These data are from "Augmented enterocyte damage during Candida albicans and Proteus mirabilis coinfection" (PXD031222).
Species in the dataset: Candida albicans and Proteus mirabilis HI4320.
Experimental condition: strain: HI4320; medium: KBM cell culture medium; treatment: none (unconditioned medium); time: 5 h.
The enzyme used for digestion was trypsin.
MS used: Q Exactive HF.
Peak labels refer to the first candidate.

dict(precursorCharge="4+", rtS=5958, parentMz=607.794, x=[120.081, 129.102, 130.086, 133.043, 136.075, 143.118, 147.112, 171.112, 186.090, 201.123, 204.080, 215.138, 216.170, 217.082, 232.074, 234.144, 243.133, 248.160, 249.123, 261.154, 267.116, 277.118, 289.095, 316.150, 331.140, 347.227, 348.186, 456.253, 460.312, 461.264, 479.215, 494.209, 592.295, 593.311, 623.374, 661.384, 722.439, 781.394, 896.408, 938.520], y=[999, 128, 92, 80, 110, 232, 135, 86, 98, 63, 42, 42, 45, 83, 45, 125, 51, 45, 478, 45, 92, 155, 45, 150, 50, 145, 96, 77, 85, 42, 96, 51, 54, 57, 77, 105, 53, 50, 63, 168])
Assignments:
y1 147.112
y2 248.160
y4 456.253
y5 593.311
y7 781.394
y8 896.408
b2 171.112
b3 331.140
y1-H2O 129.102
y1-NH3 130.086
a2 143.118
internal-C(cam)AG 289.095
imm. F 120.081
imm. C(cam) 133.043
Shortlist:
1) AVC(cam)AGQSGIGLIEEFDTSHHATK | very likely
PTMs: carbamidomethylation on C3 | Chemical formula: C103H162N30O36S | Monoisotopic mass: 2427.1489 Da | Explained intensity: 45% | Bond coverage: 8 of 22 | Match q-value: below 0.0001 | Observed mass: 2427.147 Da
Likely co-fragmented peptide: FESEVYILSK (2+, m/z 607.82): y2 234.144, b2 277.118, y3 347.227, y4 460.312, y5 623.374, y6 722.439, y8 938.520